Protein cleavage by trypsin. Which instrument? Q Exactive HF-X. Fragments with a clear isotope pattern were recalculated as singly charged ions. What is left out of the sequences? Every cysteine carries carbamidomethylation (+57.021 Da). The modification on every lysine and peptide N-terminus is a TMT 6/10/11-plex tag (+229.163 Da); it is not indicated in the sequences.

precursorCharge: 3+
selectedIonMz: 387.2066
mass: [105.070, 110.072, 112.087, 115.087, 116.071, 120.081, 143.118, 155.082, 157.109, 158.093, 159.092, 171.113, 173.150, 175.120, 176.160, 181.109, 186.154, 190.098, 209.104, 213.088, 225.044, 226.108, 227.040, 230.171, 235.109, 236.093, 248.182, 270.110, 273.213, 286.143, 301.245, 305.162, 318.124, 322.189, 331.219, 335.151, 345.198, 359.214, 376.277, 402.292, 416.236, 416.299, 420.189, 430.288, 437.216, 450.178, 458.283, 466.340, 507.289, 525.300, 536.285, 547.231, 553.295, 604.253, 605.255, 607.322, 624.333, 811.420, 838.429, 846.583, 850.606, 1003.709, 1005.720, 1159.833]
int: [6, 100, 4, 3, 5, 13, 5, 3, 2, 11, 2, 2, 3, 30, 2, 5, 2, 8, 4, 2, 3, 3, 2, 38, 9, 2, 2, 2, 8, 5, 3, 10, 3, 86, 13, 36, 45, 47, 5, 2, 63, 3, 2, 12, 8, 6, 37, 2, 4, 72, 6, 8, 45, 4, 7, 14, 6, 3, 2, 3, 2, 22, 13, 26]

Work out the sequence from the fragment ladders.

The 3+ precursor at m/z 387.2066 corresponds to a neutral mass of 1158.598 Da.

Starting from water plus a proton (19.018), the y series reads from the C-terminus:
y1 175.120: +156.102 = R
y2 322.189: +147.069 = F
y3 437.216: +115.027 = D
y4 536.285: +99.069 = V
y5 607.322: +71.037 = A
The last y ion falls 552.28 short of MH+, which corresponds to maybe H + W, after taking off the terminal +229.16; order not shown

The b series goes from the N-terminus, and its starting value is a proton (1.007):
b1 345.198: +344.191 = D with the terminal +229.16
b2 416.236: +71.038 = A
b3 553.295: +137.059 = H
b4 624.333: +71.038 = A
b6 838.429: +214.096 = maybe D + V; order not shown
MH+ - H2O - last b ion: 303.17 = maybe F + R; order not shown

The peptide assignment is DAHAVDFR, for which the calculated mass is 1158.598 Da.

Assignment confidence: very high, 99%
Peak labels:
y1 +R 175.120
y2 +F 322.189
y3 +D 437.216
y4 +V 536.285
y5 +A 607.322
b1 +D 345.198
b2 +A 416.236
b3 +H 553.295
b4 +A 624.333
b6 +VD 838.429
y1-H2O 157.109
y1-NH3 158.093
y2-NH3 305.162
y3-NH3 420.189
a3 525.300
internal-AV-CO 143.118
internal-AV 171.113
internal-AH-CO 181.109
internal-AH 209.104
internal-AVD 286.143
immonium H 110.072
immonium R-NH3 112.087
immonium F 120.081
cleaved tag 230.171